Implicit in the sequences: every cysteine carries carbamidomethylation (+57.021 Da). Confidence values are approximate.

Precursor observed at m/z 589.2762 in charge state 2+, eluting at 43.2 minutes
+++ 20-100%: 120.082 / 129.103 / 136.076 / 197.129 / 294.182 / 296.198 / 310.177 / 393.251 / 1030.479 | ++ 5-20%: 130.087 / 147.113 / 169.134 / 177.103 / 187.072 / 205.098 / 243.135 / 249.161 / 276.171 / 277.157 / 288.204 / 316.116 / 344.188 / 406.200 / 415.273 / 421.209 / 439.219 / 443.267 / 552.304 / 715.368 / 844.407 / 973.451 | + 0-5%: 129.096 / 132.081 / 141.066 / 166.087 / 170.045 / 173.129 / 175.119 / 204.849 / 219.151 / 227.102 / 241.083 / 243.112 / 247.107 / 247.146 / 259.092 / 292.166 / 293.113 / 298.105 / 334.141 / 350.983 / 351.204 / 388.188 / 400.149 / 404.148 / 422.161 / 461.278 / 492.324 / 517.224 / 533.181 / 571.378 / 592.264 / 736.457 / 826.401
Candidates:
1) FGEEYLEYK (0.99)
Chemical formula: C56H76N10O18
Calculated monoisotopic mass: 1176.5339 Da
Intensity explained: 58%
From protein: Protein-S-isoprenylcysteine O-methyltransferase (ICMT, O60725)
Protein's organism: Homo sapiens
Measured neutral mass: 1176.538 Da
Assignments: 120.082 imm(F); 310.177 y2; 129.103 y1-H2O; 136.076 imm(Y); 1030.479 y8; 147.113 y1; 715.368 y5; 421.209 y3-H2O; 205.098 b2; 177.103 a2; 130.087 y1-NH3; 844.407 y6; 552.304 y4; 187.072 int(GE); 406.200 int(EYL); 243.135 int(LE); 973.451 y7; 277.157 int(YL); 439.219 y3; 249.161 int(YL-CO); 316.116 int(GEE); 259.092 int(EE); 388.188 int(EYL-H2O); 334.141 b3; 241.083 int(EE-H2O); 292.166 y2-H2O; 826.401 y6-H2O; 293.113 int(EY); 298.105 int(GEE-H2O)

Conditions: Sample source (organism): Homo sapiens. The spectra were recorded with HCD fragmentation.